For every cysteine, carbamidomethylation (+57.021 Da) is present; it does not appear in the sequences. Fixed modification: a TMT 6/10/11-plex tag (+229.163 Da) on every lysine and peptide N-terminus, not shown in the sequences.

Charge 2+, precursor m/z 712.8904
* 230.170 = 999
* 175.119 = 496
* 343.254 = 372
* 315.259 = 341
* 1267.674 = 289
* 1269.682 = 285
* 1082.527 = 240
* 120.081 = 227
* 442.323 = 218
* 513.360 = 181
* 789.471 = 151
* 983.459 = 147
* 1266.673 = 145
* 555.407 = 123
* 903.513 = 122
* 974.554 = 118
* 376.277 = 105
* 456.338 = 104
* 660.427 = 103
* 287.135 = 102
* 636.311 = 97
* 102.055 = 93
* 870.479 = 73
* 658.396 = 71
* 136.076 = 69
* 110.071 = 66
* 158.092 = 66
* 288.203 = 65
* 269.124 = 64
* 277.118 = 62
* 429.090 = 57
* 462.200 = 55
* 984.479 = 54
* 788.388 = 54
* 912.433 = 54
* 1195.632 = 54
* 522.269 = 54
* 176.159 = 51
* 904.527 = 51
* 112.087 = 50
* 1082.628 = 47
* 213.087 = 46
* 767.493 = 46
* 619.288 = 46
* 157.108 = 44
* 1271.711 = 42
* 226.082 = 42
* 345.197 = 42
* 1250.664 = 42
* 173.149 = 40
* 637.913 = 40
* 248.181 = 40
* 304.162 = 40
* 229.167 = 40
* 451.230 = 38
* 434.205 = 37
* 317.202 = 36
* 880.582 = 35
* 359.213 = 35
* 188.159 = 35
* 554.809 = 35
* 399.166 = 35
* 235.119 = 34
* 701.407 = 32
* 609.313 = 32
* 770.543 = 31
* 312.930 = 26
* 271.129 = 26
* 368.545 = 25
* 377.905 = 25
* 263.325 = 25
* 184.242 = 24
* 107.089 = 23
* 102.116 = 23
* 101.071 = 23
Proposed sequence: IVAFENAFER, 0.99
Calculated mass: 1423.7663 Da; Precursor mass error: -0.0 ppm; Explained intensity: 62%; Protein match: General vesicular transport factor p115 (Uso1, P41542); Species: Rattus norvegicus
Fragment matches: 230.170 tag ion, 175.119 y1, 343.254 b1, 315.259 a1, 1082.527 y9, 120.081 Imm-F, 442.323 b2, 513.360 b3, 789.471 b5, 983.459 y8, 903.513 b6, 974.554 b7, 660.427 b4, 287.135 y2-NH3, 636.311 y5, 102.055 Imm-E, 158.092 y1-NH3, 277.118 int. FE, 462.200 int. AFEN, 522.269 y4, 112.087 Imm-R-NH3, 619.288 y5-NH3, 157.108 y1-H2O, 1250.664 b9, 304.162 y2, 451.230 y3, 434.205 y3-NH3

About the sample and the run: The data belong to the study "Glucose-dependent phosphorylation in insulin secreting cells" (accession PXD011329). Sample source (organism): Rattus norvegicus. Sample details: strain: INS-1E; material: cell lysate; medium: Krebs-Ringer bicarbonate HEPES buffer; multiplexed conditions: high glucose 16.7 mM and low glucose 2.5 mM at 5, 30 and 60 min. The digesting enzyme was trypsin. MS instrument: LTQ Orbitrap Elite.